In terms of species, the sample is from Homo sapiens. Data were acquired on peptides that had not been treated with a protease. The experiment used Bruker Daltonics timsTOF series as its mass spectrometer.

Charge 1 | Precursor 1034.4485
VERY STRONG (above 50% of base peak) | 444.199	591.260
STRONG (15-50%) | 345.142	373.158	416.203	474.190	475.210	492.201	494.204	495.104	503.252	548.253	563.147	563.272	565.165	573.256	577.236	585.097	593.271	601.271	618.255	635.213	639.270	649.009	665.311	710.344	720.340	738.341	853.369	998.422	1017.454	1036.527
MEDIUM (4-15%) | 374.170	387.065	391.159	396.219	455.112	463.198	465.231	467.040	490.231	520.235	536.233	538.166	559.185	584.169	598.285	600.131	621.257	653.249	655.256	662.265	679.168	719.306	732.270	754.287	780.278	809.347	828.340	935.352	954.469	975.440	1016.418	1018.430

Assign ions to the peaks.
y5: 662.265
y6 +G: 719.306
y8 +TD: 935.352
b4: 373.158
b5 +A: 444.199
b6 +F: 591.260
b7 +F: 738.341
b8 +D: 853.369
b6-H2O: 573.256
b7-H2O: 720.340
a5: 416.203
a6: 563.272
a7: 710.344
precursor-H2O: 1016.418

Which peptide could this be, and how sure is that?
{"VTDGAFFDY": "99%"}

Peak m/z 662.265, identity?
m/z 662.265 represents y5, namely the last 5 residues (AFFDY), charge 1+.

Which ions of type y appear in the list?
y5, y6 and y8.

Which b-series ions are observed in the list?
b4, b5, b6, b7 and b8.

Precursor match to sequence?
The m/z should be 1034.4466 in theory, so the error is +1.9 ppm.